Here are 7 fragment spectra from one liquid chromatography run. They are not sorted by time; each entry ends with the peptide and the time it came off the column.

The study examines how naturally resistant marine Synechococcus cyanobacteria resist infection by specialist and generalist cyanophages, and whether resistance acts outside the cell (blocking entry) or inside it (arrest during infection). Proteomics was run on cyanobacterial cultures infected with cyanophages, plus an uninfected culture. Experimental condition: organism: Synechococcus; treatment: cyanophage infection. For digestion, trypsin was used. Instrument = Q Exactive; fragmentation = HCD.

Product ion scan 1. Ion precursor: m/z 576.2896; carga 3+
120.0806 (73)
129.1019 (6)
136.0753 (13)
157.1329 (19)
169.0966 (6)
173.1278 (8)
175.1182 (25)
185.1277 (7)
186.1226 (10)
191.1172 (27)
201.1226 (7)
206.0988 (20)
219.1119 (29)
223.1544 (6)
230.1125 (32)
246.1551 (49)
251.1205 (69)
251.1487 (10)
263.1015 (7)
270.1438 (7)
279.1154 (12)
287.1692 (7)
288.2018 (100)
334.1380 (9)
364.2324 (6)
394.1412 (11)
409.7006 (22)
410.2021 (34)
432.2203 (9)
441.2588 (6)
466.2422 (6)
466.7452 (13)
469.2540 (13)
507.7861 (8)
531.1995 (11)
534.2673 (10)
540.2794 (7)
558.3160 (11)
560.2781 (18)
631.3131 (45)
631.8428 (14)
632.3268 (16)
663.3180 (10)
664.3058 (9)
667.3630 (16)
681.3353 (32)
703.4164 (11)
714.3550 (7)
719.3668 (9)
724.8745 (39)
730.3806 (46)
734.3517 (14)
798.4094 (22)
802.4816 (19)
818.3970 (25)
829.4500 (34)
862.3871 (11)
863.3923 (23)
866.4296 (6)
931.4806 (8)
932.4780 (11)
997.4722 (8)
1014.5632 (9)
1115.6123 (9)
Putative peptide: MFDAFTK(+57.02)VVAQADAR (prob. 0.90)
Peak identities: 120.0806 [imm F], 251.1205 [a2], 246.1551 [y2], 730.3806 [y7], 631.3131 [y6], 724.8745 [y13 2+], 829.4500 [y8], 219.1119 [int. AF], 191.1172 [int. AF-CO], 175.1182 [y1], 798.4094 [y14 2+], 560.2781 [y5], 667.3630 [y12 2+], 631.8428 [y11 2+], 279.1154 [b2], 394.1412 [b3], 432.2203 [y4], 1014.5632 [y9], 334.1380 [int. FDA], 1115.6123 [y10], 997.4722 [b8], 507.7861 [y9 2+], 263.1015 [int. FD], 287.1692 [int. TK(+57.02)]
Recorded at 184.5 min

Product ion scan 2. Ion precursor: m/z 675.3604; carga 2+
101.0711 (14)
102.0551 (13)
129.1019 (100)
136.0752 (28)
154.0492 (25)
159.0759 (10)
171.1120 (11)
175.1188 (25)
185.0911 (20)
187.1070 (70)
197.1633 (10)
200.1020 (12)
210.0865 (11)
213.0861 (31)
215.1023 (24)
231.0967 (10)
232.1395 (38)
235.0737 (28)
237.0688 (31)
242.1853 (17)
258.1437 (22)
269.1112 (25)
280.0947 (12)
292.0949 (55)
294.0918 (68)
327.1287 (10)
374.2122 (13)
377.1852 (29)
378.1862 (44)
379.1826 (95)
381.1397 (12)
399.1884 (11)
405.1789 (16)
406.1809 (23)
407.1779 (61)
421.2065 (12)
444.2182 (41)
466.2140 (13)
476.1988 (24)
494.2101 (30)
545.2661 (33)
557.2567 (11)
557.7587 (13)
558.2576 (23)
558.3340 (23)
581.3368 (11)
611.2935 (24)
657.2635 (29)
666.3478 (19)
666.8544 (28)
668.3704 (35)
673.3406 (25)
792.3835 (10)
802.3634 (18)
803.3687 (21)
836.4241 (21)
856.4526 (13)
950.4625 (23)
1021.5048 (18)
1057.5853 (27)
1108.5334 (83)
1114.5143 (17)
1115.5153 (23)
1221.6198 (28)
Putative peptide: KLSANYDAIAQR (prob. 0.99)
Peak identities: 1108.5334 [y10], 666.8544 [parent-NH3 2+], 136.0752 [imm Y], 1221.6198 [y11], 175.1188 [y1], 558.3340 [y5], 950.4625 [y8], 836.4241 [y7], 666.3478 [parent-H2O 2+], 1021.5048 [y9], 242.1853 [b2], 101.0711 [imm Q], 374.2122 [y3], 792.3835 [b7]
Recorded at 101.5 min

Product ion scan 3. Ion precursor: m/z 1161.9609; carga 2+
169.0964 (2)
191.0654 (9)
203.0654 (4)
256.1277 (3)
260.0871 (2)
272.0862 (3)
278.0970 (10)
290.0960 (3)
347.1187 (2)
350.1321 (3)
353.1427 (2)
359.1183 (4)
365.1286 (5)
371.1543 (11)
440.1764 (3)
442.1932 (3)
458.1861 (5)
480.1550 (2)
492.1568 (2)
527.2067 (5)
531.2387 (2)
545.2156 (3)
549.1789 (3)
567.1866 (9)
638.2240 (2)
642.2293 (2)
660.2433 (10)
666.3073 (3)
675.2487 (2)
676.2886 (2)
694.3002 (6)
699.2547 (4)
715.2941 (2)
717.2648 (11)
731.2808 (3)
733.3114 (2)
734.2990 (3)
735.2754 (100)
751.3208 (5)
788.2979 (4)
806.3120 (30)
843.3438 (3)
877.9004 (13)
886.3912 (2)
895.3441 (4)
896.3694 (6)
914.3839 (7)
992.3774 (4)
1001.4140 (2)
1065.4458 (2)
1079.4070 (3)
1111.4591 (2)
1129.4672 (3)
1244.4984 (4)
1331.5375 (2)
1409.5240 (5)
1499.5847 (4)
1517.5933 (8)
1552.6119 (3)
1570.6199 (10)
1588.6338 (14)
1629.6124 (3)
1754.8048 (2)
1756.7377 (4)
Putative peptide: YADSSGLGYSQDSGEAPASDSSN(+0.98)G (prob. 0.98)
Peak identities: 735.2754 [y8], 806.3120 [y9], 1588.6338 [b16], 717.2648 [y8-H2O], 371.1543 [int. PASD], 1570.6199 [b16-H2O], 278.0970 [y3], 191.0654 [y2], 567.1866 [y6], 1517.5933 [b15], 914.3839 [b9], 896.3694 [b9-H2O], 694.3002 [b7], 458.1861 [int. PASDS], 365.1286 [y4], 1409.5240 [y15], 751.3208 [b8], 1499.5847 [b15-H2O], 203.0654 [int. DS], 1244.4984 [b12], 788.2979 [y9-H2O], 992.3774 [y11], 545.2156 [int. PASDSS], 1629.6124 [y17], 549.1789 [y6-H2O], 290.0960 [int. DSS], 272.0862 [int. DSS-H2O], 1079.4070 [y12], 256.1277 [int. PAS], 350.1321 [b3], 666.3073 [a7], 1129.4672 [b11], 480.1550 [y5], 1001.4140 [b10], 733.3114 [b8-H2O], 1331.5375 [b13], 347.1187 [y4-H2O], 169.0964 [int. AP], 638.2240 [y7], 1111.4591 [b11-H2O], 676.2886 [b7-H2O], 886.3912 [a9], 260.0871 [y3-H2O]
Recorded at 118.7 min

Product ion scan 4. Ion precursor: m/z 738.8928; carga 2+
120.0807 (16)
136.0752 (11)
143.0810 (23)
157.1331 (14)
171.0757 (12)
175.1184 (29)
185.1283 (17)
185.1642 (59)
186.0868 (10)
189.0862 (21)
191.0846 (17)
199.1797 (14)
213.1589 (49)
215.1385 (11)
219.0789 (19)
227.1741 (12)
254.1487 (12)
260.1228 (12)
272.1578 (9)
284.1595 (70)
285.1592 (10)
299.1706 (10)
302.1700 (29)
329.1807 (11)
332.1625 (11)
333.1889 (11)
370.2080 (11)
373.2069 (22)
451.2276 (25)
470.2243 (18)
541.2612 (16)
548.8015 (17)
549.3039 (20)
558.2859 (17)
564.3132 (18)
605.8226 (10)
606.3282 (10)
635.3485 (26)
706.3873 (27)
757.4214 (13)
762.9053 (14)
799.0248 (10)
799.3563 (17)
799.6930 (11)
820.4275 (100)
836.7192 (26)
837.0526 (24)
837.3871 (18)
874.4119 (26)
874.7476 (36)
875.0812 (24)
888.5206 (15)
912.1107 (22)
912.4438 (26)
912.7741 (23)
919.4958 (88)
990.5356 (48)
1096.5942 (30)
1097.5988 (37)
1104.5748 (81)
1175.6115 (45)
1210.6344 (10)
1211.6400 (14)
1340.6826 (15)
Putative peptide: STLANAVNAALFQ(+0.98)R (prob. 0.98)
Peak identities: 820.4275 [y7], 919.4958 [y8], 1104.5748 [y10], 284.1595 [b3-H2O], 990.5356 [y9], 1175.6115 [y11], 302.1700 [b3], 175.1184 [y1], 706.3873 [y6], 635.3485 [y5], 451.2276 [y3], 143.0810 [int. AA], 373.2069 [b4], 189.0862 [b2], 470.2243 [b5-NH3], 564.3132 [y4], 558.2859 [b6], 185.1283 [int. LA], 541.2612 [b6-NH3], 120.0807 [imm F], 157.1331 [int. LA-CO], 171.0757 [b2-H2O], 215.1385 [int. TL], 370.2080 [int. LANA], 299.1706 [int. LAN], 186.0868 [int. AN]
Recorded at 199.7 min

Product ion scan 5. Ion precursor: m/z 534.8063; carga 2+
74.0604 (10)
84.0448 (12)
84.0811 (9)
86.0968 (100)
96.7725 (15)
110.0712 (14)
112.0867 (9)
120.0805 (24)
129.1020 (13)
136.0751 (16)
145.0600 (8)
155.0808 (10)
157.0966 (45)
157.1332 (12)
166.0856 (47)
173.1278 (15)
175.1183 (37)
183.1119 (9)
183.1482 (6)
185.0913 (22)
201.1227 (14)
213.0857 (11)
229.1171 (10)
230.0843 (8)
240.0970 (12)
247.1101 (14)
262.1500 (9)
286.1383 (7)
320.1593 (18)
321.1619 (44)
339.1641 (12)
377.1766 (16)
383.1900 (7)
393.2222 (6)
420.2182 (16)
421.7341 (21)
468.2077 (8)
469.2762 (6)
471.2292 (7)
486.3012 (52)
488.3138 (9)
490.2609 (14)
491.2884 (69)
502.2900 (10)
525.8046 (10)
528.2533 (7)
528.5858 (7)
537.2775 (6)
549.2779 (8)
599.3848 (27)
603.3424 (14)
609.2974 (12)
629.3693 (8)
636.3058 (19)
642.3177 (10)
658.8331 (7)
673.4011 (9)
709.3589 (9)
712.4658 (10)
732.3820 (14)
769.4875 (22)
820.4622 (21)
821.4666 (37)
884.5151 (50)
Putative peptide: SPN(+0.98)GIIPTLR (prob. 0.99)
Peak identities: 86.0968 [imm L/I], 491.2884 [y9 2+], 486.3012 [y4], 884.5151 [y8], 157.0966 [a2], 175.1183 [y1], 599.3848 [y5], 185.0913 [b2], 769.4875 [y7], 74.0604 [imm T], 712.4658 [y6], 112.0867 [imm R-NH3], 286.1383 [int. N(+0.98)GI], 383.1900 [int. PN(+0.98)GI], 469.2762 [y4-NH3]
Recorded at 150.8 min

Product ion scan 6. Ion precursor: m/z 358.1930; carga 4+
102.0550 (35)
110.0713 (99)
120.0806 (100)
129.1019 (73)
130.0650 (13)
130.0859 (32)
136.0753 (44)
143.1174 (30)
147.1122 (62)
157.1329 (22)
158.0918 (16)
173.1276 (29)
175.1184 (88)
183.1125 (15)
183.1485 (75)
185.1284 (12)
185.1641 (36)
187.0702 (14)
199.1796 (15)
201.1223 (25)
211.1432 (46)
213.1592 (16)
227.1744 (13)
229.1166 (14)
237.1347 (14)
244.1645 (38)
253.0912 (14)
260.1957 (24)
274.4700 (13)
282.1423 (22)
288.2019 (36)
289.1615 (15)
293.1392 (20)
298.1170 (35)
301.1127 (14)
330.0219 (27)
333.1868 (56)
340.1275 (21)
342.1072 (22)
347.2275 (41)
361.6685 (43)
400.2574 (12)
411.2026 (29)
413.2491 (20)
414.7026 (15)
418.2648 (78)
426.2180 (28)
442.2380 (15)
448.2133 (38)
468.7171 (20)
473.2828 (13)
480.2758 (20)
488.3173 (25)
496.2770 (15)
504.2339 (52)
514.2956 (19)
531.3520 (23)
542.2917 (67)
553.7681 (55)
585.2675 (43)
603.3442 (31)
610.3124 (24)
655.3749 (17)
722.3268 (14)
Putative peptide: IPLVADVHHN(+0.98)GTR (prob. 0.99)
Peak identities: 110.0713 [imm H], 175.1184 [y1], 183.1485 [a2], 333.1868 [y3], 553.7681 [y10 2+], 504.2339 [y9 2+], 211.1432 [b2], 361.6685 [y6 2+], 585.2675 [y5], 448.2133 [y4], 411.2026 [y7 2+], 610.3124 [y11 2+], 293.1392 [y5 2+], 468.7171 [y8 2+], 158.0918 [y1-NH3], 496.2770 [int. PLVAD], 722.3268 [y6], 274.4700 [y7 3+]
Recorded at 98.9 min

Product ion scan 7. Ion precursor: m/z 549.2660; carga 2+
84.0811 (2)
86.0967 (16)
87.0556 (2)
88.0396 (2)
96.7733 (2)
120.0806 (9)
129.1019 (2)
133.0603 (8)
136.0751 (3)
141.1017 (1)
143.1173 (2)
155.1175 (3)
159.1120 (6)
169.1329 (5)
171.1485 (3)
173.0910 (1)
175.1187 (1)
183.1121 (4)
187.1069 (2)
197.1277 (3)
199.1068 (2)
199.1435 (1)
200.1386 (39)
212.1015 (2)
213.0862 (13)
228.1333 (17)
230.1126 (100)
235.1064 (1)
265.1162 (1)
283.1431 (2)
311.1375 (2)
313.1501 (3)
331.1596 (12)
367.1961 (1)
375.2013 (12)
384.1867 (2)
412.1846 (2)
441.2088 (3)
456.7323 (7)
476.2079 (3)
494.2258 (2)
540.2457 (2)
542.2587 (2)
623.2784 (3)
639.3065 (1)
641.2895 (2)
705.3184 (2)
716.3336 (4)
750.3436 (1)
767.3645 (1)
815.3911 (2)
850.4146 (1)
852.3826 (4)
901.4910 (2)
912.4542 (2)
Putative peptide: NIFYTGATPN (prob. 0.99)
Peak identities: 230.1126 [y2], 200.1386 [a2], 228.1333 [b2], 86.0967 [imm L/I], 213.0862 [y2-NH3], 375.2013 [b3], 331.1596 [y3], 120.0806 [imm F], 133.0603 [y1], 852.3826 [y8-H2O], 136.0751 [imm Y], 441.2088 [y5-H2O], 313.1501 [y3-H2O], 283.1431 [int. FY-CO], 87.0556 [a1], 311.1375 [int. FY], 542.2587 [y6-H2O], 212.1015 [y2-H2O], 384.1867 [y4-H2O], 199.1068 [int. TP], 412.1846 [int. FYT], 705.3184 [y7-H2O], 639.3065 [b5], 265.1162 [int. YT], 767.3645 [b7], 750.3436 [b7-NH3], 173.0910 [int. AT]
Recorded at 150.7 min